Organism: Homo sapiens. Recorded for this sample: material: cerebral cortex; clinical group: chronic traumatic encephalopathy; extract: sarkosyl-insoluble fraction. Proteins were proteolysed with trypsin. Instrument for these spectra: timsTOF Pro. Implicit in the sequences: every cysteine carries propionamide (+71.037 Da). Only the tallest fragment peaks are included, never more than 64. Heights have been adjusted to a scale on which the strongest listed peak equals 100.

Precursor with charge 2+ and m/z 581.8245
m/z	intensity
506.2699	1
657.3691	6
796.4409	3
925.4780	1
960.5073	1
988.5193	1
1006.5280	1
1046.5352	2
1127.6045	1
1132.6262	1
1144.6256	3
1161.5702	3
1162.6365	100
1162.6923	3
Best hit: VSYRPTQVGR (tentative)
Peaks accounted for:
m/z 657.3691: y_6
m/z 506.2699: b_4
m/z 988.5193: b_9
m/z 796.4409: y_7-NH3
m/z 1046.5352: y_9-NH3
m/z 1162.6365: precursor